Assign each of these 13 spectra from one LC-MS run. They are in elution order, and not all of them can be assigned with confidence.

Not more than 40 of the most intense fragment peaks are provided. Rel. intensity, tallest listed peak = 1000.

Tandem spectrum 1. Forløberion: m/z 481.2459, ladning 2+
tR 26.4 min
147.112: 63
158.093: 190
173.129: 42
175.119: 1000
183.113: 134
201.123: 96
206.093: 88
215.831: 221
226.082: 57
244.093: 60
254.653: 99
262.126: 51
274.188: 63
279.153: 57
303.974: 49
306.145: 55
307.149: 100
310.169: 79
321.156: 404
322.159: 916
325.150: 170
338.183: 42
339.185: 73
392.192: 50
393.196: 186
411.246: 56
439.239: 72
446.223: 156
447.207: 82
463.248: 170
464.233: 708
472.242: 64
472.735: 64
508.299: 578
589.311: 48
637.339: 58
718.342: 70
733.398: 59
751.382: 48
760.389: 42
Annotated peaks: y1 at 175.119 | y2 at 274.188 | y3 at 411.246 | y4 at 508.299 | y4(2+) at 254.653 | y5 at 637.339 | y6 at 751.382 | b3 at 325.150 | y1-NH3 at 158.093 | y5-H2O(2+) at 310.169 | a2 at 183.113 | parent-H2O(2+) at 472.242 | parent-NH3(2+) at 472.735
Possible sequences:
1) [Gln->pyro-Glu]-QVNEPHVR | secure, 99%

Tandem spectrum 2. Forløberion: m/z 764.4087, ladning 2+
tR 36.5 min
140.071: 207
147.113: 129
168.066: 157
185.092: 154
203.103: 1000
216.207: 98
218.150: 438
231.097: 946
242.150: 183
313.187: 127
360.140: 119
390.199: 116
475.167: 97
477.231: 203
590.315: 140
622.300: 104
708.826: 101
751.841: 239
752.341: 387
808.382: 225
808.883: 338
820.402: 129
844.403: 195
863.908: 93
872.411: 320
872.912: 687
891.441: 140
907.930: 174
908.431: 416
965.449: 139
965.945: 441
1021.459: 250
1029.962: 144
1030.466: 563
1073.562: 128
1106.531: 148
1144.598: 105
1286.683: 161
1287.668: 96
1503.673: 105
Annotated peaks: y1 at 147.113 | y9 at 1073.562 | y10 at 1144.598 | y12 at 1286.683 | b2 at 242.150 | b3 at 313.187
Possible sequences:
1) LQAAASQLQVEQNK | probable, 90%
Another precursor seems to contribute: TEEDAGALSGDHSQATELSGDAK, 3+, precursor 763.68. Ions: y2 at 218.150 | b2 at 231.097 | b3 at 360.140 | y4 at 390.199 | b4 at 475.167 | y5 at 477.231 | y6 at 590.315 | y8 at 820.402 | y9 at 891.441 | y11 at 1106.531

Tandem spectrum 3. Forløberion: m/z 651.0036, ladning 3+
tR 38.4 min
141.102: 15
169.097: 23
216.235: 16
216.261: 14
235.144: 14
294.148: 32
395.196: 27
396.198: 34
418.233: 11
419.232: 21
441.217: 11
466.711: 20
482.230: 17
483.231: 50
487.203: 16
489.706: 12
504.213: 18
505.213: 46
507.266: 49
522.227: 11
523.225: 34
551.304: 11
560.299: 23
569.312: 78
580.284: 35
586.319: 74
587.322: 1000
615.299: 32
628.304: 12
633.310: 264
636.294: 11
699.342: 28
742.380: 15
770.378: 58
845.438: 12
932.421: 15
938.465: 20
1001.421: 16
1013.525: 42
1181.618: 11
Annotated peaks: y8 at 845.438 | y10 at 1013.525 | y10(2+) at 507.266 | y12 at 1181.618 | b6 at 628.304 | b7 at 699.342 | b8 at 770.378 | b10 at 938.465 | a8 at 742.380
Possible sequences:
1) REEAAAAAPAPAADDQGVLK | probable, 90%

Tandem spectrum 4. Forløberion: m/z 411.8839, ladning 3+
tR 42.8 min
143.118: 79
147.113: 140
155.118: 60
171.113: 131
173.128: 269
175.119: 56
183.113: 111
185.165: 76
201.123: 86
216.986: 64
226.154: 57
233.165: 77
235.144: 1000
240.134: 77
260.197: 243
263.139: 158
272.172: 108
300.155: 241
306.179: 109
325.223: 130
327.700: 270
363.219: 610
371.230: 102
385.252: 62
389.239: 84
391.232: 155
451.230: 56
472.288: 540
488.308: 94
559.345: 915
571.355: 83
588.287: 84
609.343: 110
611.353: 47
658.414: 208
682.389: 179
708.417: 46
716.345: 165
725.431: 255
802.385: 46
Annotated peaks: y1 at 147.113 | y6 at 716.345 | a2 at 233.165
Possible sequences:
1) FIEKPEDLDK | uncertain, 60%

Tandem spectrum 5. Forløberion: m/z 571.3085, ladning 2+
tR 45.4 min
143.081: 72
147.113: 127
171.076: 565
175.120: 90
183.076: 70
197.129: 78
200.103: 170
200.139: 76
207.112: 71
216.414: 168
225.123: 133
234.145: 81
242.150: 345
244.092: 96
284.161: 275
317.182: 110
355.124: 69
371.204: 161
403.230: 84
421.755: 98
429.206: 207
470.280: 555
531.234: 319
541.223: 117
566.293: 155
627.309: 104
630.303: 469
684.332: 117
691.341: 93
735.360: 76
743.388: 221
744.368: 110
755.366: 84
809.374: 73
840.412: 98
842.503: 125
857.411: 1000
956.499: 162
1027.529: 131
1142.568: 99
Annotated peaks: y1 at 147.113 | y2 at 234.145 | y8 at 842.503 | y8(2+) at 421.755 | y9(2+) at 470.280
Possible sequences:
1) SDPPTLLSPSK | probable, 90%
Another precursor seems to contribute: LQAQQDAVNIVC[Carbamidomethyl]HSK, 3+, precursor 570.96. Ions: b2 at 242.150 | y3 at 371.204 | y4 at 531.234 | y5 at 630.303 | b6 at 684.332 | y6 at 743.388 | b7 at 755.366 | y8 at 956.499 | y10 at 1142.568

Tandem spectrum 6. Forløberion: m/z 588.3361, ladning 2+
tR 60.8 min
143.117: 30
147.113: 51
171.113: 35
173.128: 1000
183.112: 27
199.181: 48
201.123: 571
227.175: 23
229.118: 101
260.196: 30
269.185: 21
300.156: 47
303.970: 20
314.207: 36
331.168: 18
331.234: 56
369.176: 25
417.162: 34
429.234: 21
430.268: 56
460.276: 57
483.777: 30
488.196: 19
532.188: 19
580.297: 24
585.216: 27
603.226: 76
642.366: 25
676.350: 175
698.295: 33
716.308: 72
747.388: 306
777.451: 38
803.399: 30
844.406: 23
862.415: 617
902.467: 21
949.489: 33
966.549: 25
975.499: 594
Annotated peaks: y1 at 147.113 | y4 at 430.268 | y7 at 777.451 | b2 at 171.113 | b3 at 300.156 | a2 at 143.117
Possible sequences:
1) VAEVTFVPVSK | probable, 90%

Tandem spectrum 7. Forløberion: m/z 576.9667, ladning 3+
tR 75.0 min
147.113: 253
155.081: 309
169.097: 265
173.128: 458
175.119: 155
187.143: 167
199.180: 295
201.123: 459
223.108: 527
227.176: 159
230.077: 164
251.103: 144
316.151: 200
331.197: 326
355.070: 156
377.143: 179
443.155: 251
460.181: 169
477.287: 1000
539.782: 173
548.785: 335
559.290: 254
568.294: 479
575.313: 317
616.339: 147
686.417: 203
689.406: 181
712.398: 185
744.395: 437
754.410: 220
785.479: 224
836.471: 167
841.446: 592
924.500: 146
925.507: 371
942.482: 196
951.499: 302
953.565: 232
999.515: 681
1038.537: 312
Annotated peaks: y1 at 175.119 | y5 at 616.339 | y6 at 744.395 | a2 at 187.143
Possible sequences:
1) TLNSVQNEVQEALQR | uncertain, 60%

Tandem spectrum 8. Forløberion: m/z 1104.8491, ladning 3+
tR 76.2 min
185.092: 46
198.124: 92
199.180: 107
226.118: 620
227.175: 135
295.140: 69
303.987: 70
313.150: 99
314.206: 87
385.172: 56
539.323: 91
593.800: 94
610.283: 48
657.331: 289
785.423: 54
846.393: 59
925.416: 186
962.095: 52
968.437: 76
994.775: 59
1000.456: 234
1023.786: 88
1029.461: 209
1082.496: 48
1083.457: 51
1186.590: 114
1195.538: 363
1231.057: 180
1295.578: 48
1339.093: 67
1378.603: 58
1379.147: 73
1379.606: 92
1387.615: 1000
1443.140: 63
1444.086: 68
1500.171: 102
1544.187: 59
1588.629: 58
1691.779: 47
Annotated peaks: y5 at 657.331 | y6 at 785.423 | y9 at 1186.590 | y9(2+) at 593.800 | y14 at 1691.779 | y14(2+) at 846.393 | y16(2+) at 968.437 | y18(2+) at 1082.496 | y20(2+) at 1195.538 | y21(2+) at 1231.057 | y22(2+) at 1295.578 | y23(2+) at 1339.093 | y24(2+) at 1387.615 | y26(2+) at 1500.171 | y26(3+) at 1000.456 | y27(3+) at 1029.461 | b2 at 227.175 | b3 at 314.206 | b5 at 539.323 | y24-H2O(2+) at 1378.603 | y25-NH3(2+) at 1443.140 | a2 at 199.180 | int(SP) at 185.092 | int(PQ-CO) at 198.124 | int(PQ) at 226.118 | int(SPQ-H2O) at 295.140 | int(SPQ) at 313.150 | int(PSEA) at 385.172 | int(PQPSEA) at 610.283
Possible sequences:
1) LLSPQPSEAPELDEDEGFGDWSQKPEQQR | probable, 90%

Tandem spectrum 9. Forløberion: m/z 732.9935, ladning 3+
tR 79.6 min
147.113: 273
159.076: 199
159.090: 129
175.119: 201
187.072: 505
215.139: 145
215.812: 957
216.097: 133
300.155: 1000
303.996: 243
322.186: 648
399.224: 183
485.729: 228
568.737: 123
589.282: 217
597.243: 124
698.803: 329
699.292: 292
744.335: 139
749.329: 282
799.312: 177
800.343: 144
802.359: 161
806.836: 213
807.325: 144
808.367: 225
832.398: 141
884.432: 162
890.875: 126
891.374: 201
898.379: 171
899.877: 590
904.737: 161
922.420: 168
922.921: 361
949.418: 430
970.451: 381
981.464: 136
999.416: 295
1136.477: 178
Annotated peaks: y1 at 175.119 | y2 at 322.186 | y4 at 597.243 | y6 at 799.312 | y7 at 898.379 | y8 at 999.416 | y9 at 1136.477 | y9(2+) at 568.737 | y11(2+) at 698.803 | y12(2+) at 749.329 | y13(2+) at 806.836 | y14(2+) at 899.877 | y15(2+) at 949.418 | b2 at 187.072 | b3 at 300.155 | b4 at 399.224 | y14-H2O(2+) at 890.875 | y14-NH3(2+) at 891.374 | a2 at 159.076 | imm(W) at 159.090
Possible sequences:
1) DALVWDTPYHTVSDC[Carbamidomethyl]DFR | secure, 99%

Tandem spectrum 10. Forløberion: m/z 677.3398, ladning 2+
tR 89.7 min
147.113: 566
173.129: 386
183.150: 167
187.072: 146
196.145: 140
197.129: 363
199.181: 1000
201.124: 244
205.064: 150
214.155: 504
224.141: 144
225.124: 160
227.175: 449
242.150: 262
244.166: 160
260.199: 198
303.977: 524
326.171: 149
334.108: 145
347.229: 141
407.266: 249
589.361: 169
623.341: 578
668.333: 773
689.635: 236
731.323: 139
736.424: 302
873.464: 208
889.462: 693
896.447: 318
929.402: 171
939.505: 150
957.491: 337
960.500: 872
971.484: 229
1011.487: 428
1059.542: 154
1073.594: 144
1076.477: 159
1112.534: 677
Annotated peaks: y1 at 147.113 | y2 at 260.199 | y3 at 407.266 | y5 at 623.341 | y6 at 736.424 | y7 at 896.447 | y8 at 1011.487 | y9 at 1112.534 | b2 at 242.150 | b2-H2O at 224.141 | b2-NH3 at 225.124 | b3-NH3 at 326.171 | b8-H2O at 929.402 | b9-H2O at 1076.477 | a2 at 214.155 | parent-H2O(2+) at 668.333 | int(IS-CO) at 173.129 | int(IS) at 201.124
Possible sequences:
1) QLTDC[Carbamidomethyl]ISEFLK | secure, 99%

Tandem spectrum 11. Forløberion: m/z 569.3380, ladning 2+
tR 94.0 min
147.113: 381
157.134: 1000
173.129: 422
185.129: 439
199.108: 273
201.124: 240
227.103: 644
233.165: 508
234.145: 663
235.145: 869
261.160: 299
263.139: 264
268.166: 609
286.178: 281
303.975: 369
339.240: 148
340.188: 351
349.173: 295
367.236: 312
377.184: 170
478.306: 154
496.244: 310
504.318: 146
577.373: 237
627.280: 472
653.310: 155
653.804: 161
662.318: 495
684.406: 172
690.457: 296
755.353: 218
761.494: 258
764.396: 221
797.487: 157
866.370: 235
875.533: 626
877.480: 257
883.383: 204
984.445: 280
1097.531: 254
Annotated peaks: y1 at 147.113 | y4 at 478.306 | y5 at 577.373 | y6 at 690.457 | y7 at 761.494 | y8 at 875.533 | b2 at 263.139 | b3 at 377.184 | a2 at 235.145
Possible sequences:
1) VYNALVAFIK | secure, 99%
Another precursor seems to contribute: ALTVPELTQQMFDSK, 3+, precursor 569.96. Ions: b2 at 185.129 | y2 at 234.145 | b3 at 286.178 | y3 at 349.173 | y4 at 496.244 | y5 at 627.280 | y8 at 984.445 | y9 at 1097.531

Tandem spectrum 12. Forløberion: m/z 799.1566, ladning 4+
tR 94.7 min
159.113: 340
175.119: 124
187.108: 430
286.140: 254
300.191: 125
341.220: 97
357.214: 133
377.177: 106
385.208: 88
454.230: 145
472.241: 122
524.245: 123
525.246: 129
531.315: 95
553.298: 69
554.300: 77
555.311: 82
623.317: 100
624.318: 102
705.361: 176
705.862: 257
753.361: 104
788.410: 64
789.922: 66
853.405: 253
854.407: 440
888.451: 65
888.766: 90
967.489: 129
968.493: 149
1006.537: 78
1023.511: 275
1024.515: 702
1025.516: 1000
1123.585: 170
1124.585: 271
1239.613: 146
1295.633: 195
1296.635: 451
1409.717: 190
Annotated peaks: y5 at 531.315 | y8 at 888.451 | y19(2+) at 1006.537 | y9-NH3 at 968.493 | y14-H2O(2+) at 789.922
Possible sequences:
1) DAMTEHALEALSASLGTRKPEPELDPSSIK | uncertain, 60%

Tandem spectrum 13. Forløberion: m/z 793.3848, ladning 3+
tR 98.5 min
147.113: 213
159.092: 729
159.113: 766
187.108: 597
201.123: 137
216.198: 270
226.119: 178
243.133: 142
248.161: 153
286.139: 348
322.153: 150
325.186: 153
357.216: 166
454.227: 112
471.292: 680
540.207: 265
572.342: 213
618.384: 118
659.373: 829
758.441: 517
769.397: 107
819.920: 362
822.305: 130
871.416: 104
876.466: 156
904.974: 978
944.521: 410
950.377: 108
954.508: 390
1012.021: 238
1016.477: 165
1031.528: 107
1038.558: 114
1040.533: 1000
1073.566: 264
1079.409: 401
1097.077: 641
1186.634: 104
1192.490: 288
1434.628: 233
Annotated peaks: y1 at 147.113 | y4 at 471.292 | y5 at 572.342 | y6 at 659.373 | y7 at 758.441 | y8 at 944.521 | y9 at 1073.566 | y10 at 1186.634 | b8 at 822.305 | b9 at 950.377 | b10 at 1079.409 | b11 at 1192.490 | b13 at 1434.628 | y3-NH3 at 357.216 | int(VS-CO) at 159.113 | int(VS) at 187.108 | int(PQ) at 226.119 | int(EL) at 243.133 | int(STP) at 286.139 | int(PQV) at 325.186 | imm(W) at 159.092
Possible sequences:
1) AGMSM[Oxidation]EQAQELLEWVSTPQVK | uncertain, 55%
2) AGM[Oxidation]SMEQAQELLEWVSTPQVK | uncertain, 45%

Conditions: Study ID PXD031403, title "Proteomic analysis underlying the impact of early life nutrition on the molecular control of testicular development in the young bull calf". Species: Bos taurus. Sample details: material: testes parenchyma. Peptides were produced with trypsin as the protease. MS/MS on Q Exactive, fragmentation by HCD.